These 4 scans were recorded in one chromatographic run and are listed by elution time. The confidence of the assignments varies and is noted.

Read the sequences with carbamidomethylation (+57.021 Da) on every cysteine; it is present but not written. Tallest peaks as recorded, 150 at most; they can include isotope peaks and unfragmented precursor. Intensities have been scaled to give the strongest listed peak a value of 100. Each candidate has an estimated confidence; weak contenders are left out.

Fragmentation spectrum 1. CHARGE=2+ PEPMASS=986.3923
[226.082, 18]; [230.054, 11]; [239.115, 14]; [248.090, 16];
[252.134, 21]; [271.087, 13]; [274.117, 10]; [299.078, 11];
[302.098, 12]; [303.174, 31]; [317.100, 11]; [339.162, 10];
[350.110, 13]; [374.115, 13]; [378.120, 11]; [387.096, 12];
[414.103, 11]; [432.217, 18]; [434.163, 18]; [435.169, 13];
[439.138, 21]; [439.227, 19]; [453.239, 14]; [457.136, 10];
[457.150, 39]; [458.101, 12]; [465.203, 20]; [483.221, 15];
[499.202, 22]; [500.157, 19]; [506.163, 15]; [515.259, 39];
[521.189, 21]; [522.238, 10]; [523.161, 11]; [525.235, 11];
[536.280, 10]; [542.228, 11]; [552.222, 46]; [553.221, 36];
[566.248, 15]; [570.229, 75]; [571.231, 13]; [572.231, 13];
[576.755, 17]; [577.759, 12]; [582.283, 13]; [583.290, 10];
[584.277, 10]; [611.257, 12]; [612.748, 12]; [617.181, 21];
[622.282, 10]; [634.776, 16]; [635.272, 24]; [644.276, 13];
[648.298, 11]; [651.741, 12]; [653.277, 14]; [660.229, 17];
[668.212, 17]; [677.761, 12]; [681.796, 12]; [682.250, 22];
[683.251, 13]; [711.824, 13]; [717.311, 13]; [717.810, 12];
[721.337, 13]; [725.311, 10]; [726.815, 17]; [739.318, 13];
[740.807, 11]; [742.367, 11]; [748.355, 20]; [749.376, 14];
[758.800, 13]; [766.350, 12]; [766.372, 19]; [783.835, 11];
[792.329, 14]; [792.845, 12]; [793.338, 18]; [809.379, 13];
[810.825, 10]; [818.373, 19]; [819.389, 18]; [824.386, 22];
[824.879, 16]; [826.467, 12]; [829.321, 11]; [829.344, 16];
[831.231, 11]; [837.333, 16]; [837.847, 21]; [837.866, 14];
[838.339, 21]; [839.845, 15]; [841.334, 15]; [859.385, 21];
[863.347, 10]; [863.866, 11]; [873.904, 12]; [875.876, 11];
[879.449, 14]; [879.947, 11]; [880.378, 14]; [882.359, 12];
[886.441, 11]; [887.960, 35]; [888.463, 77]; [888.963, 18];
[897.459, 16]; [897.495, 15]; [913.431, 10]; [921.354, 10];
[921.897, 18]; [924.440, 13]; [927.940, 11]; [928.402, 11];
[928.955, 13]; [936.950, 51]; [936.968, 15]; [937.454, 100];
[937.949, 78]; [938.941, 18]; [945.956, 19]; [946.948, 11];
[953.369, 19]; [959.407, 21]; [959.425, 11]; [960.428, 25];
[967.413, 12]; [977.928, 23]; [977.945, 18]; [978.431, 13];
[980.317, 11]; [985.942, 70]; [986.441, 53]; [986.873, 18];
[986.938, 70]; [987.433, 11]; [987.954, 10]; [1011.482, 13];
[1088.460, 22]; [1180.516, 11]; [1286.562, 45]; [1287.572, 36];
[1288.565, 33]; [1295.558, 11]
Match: LSS[Phospho]CSAPTETHSLSWDN (outside chance); LSSCS[Phospho]APTETHSLSWDN (outside chance); LS[Phospho]SCSAPTETHSLSWDN (outside chance)
Protein: C-C chemokine receptor type 10 (CCR10, P46092)
Species: Homo sapiens
Fragment ions (best match): 248.090 y2+, 350.110 b3-H2O+, 434.163 y3+, 521.189 y4+, 634.776 y11-H2O++, 635.272 y11-NH3++, 668.212 b6-H2O+, 837.333 y15-H3PO4++, 841.334 y7-NH3+, 959.407 y8+, 1088.460 y9+, 1286.562 y11+, 1287.572 y11+ isotope, 1288.565 y11+ 2nd isotope

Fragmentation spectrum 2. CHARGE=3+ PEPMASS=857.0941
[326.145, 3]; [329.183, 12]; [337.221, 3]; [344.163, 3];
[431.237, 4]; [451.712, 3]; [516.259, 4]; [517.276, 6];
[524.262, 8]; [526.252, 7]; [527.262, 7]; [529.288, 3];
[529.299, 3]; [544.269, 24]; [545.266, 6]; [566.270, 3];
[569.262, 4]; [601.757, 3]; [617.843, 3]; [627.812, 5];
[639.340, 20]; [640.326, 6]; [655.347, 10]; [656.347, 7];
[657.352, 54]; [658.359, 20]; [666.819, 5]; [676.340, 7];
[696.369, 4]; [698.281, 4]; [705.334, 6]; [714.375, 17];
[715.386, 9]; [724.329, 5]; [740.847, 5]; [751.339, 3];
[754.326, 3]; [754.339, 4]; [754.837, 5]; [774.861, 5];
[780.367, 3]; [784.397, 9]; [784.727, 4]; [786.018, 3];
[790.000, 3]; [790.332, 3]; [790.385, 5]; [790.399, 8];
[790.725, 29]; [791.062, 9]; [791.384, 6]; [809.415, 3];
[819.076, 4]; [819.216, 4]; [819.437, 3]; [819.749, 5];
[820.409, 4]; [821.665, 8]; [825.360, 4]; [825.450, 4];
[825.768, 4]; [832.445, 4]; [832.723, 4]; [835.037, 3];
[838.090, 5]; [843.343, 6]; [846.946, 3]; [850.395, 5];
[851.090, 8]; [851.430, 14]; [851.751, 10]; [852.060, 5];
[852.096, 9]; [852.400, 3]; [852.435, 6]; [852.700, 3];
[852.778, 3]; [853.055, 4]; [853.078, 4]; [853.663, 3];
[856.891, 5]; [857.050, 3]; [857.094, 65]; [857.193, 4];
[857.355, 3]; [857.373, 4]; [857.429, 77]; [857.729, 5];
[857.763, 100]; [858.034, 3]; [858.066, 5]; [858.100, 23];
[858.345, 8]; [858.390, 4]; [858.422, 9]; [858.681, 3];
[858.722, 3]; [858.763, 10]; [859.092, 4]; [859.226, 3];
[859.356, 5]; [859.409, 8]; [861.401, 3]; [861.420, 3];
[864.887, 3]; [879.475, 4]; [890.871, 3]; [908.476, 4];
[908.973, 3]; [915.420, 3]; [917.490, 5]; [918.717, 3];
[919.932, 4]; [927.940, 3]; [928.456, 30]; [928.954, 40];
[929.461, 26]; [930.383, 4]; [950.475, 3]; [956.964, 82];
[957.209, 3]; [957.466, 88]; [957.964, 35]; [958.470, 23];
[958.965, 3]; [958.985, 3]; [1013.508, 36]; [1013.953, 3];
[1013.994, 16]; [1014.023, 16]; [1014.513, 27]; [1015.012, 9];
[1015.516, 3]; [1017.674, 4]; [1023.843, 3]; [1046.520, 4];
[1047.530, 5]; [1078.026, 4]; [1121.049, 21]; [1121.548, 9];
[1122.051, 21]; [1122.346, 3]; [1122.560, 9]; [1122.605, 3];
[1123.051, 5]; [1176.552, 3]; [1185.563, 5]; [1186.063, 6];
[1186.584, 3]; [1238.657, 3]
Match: TVQSQIGPPLTDSRPLGS[Phospho]PPNATR (probable); TVQSQIGPPLTDS[Phospho]RPLGSPPNATR (outside chance)
Protein: PHD finger protein 12 (PHF12, Q96QT6)
Species: Homo sapiens
Fragment ions (best match): 329.183 b3+, 526.252 b5-H2O+, 544.269 b5+, 617.843 y12-H3PO4++, 639.340 b6-H2O+, 640.326 b6-NH3+, 655.347 y6+, 656.347 y6+ isotope, 657.352 b6+, 658.359 b6+ isotope, 666.819 y12++, 696.369 b7-H2O+, 714.375 b7+, 724.329 y13++, 774.861 y14++, 790.385 y22+++, 851.090 parent-H2O+++, 851.430 parent-NH3+++, 857.094 parent+++, 879.475 y17-H3PO4++, 908.476 b9+, 919.932 y17-NH3++, 928.456 y17++, 928.954 y17++ isotope, 929.461 y17++ 2nd isotope, 956.964 y18++, 957.466 y18++ isotope, 957.964 y18++ 2nd isotope, 958.470 y18++ 3rd isotope, 1013.508 y19++, 1046.520 b20-NH3++, 1121.049 y21++, 1121.548 y21++ isotope, 1122.051 y21++ 2nd isotope, 1122.560 y21++ 3rd isotope, 1122.605 b11+, 1176.552 y22-NH3++

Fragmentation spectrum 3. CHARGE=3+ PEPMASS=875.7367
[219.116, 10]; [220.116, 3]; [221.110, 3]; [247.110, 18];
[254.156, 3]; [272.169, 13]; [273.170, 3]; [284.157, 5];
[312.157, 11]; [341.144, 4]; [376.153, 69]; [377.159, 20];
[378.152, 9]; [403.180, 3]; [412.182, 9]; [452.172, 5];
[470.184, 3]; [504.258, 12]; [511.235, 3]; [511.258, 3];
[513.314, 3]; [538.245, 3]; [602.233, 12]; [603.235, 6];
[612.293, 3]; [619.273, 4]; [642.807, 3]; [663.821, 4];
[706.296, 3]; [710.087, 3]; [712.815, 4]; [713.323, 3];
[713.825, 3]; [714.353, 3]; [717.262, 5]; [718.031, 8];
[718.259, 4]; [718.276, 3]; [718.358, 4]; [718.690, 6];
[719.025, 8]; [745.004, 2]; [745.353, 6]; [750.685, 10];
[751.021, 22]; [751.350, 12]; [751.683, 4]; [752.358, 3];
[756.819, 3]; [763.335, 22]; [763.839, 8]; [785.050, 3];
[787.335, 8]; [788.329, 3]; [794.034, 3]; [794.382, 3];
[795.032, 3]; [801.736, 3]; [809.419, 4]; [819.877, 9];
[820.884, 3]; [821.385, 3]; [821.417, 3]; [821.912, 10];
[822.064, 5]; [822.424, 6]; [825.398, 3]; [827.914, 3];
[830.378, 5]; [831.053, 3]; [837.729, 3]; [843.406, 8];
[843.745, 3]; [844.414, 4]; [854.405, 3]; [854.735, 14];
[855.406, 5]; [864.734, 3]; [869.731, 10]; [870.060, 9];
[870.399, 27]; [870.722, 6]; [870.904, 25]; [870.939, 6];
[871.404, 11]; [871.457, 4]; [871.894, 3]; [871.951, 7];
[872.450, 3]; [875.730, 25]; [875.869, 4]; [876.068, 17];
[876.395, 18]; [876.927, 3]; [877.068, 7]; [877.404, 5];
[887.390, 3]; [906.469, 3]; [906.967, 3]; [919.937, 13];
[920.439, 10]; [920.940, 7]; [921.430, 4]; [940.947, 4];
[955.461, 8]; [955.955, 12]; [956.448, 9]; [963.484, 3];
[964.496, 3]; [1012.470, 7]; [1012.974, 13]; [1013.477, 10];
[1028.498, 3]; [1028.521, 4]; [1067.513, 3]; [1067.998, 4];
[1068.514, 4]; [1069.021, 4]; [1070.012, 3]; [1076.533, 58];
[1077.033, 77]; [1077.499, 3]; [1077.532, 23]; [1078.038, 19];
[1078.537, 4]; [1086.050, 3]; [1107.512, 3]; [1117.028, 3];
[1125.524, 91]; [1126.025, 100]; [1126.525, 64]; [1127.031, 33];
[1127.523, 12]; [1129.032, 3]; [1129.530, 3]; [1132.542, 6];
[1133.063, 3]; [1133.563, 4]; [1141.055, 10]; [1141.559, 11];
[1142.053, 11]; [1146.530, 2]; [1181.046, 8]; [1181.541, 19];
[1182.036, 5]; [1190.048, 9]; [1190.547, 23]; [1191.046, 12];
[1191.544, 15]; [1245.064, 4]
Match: M[Oxidation]VEPENAVTITPLRPEDDYS[Phospho]PR (secure)
Protein: Protein scribble homolog (SCRIB, Q14160)
Species: Homo sapiens
Fragment ions: 219.116 a2+, 247.110 b2+, 272.169 y2+, 273.170 y2+ isotope, 312.157 b3-CH4SO+, 341.144 PEN internal, 376.153 b3+, 377.159 b3+ isotope, 412.182 PENA internal, 470.184 EPEN internal, 504.258 y4-H3PO4+, 602.233 y4+, 603.235 y4+ isotope, 619.273 y5-H3PO4+, 663.821 y11-H3PO4++, 712.815 y11++, 713.323 y11++ isotope, 713.825 y11++ 2nd isotope, 714.353 y12-H3PO4++, 717.262 y5+, 718.259 y5+ isotope, 750.685 y19+++, 751.021 y19+++ isotope, 751.350 y19+++ 2nd isotope, 751.683 y19+++ 3rd isotope, 763.335 y12++, 763.839 y12++ isotope, 787.335 b7+, 819.877 y13++, 821.417 y14-H3PO4++, 854.405 parent-CH4SO+++, 869.731 parent-H2O+++, 870.060 parent-H2O+++ isotope, 870.399 y14++, 870.904 y14++ isotope, 870.939 y15-H3PO4++, 871.404 y14++ 2nd isotope, 875.730 parent+++, 876.068 parent+++ isotope, 876.395 parent+++ 2nd isotope, 906.469 y16-H3PO4++, 906.967 y16-H3PO4++ isotope, 919.937 y15++, 920.439 y15++ isotope, 920.940 y15++ 2nd isotope, 955.461 y16++, 955.955 y16++ isotope, 963.484 y17-H3PO4++, 1012.470 b18++, 1012.974 b18++ isotope, 1013.477 b18++ 2nd isotope, 1067.998 y18-H2O++, 1076.533 y19-H3PO4++, 1077.033 y19-H3PO4++ isotope, 1077.532 y19-H3PO4++ 2nd isotope, 1078.038 y19-H3PO4++ 3rd isotope, 1117.028 y19-NH3++, 1125.524 y19++, 1126.025 y19++ isotope, 1126.525 y19++ 2nd isotope, 1127.031 y19++ 3rd isotope, 1141.055 y20-H3PO4++, 1141.559 y20-H3PO4++ isotope, 1142.053 y20-H3PO4++ 2nd isotope, 1181.046 y20-H2O++, 1181.541 y20-NH3++, 1182.036 y20-NH3++ isotope, 1190.048 y20++, 1190.547 y20++ isotope, 1191.046 y20++ 2nd isotope, 1191.544 y20++ 3rd isotope

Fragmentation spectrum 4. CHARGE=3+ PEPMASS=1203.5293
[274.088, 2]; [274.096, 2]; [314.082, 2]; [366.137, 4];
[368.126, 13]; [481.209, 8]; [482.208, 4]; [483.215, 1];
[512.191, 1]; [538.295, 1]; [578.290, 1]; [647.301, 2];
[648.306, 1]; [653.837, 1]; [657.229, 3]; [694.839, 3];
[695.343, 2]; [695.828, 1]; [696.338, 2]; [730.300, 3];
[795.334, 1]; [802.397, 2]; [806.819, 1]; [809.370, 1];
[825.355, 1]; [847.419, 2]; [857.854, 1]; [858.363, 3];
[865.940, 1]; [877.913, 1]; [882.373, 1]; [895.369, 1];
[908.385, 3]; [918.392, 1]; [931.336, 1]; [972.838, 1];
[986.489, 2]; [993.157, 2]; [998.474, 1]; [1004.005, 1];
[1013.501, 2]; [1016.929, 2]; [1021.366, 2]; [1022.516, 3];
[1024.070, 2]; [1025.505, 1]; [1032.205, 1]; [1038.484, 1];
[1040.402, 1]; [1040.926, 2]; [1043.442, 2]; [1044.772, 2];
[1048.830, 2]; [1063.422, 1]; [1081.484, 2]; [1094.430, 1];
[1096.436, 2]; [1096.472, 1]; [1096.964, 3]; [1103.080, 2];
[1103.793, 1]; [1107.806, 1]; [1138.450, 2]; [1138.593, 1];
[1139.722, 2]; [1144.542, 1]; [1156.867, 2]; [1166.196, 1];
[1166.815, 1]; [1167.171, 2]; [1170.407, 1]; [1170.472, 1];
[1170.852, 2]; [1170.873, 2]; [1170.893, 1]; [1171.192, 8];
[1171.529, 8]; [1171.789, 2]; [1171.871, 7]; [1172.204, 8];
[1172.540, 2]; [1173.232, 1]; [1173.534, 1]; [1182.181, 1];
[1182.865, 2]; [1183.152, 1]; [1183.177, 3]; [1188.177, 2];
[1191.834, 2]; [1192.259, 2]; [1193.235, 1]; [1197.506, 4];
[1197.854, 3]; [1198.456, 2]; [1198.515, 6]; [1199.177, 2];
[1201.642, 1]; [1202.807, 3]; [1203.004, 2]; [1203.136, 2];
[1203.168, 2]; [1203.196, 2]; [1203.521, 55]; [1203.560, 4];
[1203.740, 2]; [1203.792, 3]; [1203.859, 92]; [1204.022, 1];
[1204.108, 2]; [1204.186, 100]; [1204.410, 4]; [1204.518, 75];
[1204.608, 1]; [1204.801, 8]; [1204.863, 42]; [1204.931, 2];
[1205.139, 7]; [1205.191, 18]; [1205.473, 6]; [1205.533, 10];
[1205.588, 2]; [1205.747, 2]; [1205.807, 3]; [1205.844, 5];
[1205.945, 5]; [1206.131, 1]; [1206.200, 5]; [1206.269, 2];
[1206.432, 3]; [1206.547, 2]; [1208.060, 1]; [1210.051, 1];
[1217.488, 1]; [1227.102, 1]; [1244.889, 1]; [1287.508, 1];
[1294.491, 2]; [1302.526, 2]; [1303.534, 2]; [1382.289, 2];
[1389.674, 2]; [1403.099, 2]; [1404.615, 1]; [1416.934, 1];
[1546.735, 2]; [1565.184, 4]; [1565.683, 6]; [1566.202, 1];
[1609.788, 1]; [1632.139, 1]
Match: M[Oxidation]GYLPVQTVLEGDNMETPASSPQLS[Phospho]HDDTHSR (outside chance); M[Oxidation]GYLPVQTVLEGDNMETPASS[Phospho]PQLSHDDTHSR (outside chance); M[Oxidation]GYLPVQTVLEGDNMETPASSPQLSHDDTHS[Phospho]R (outside chance); M[Oxidation]GYLPVQTVLEGDNMETPAS[Phospho]SPQLSHDDTHSR (outside chance)
Fragment ions (best match): 368.126 b3+, 481.209 b4+, 482.208 b4+ isotope, 483.215 b4+ 2nd isotope, 730.300 y6+, 857.854 y15++, 858.363 y15++ isotope, 908.385 y16++, 1170.873 parent-H3PO4+++, 1182.181 parent-CH4SO+++, 1197.506 parent-H2O+++, 1203.521 parent+++, 1302.526 y23++

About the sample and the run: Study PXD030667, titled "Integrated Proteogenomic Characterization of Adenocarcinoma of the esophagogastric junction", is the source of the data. Organism of origin: Homo sapiens. The proteins had been digested by trypsin. The experiment used autoflex as its mass spectrometer.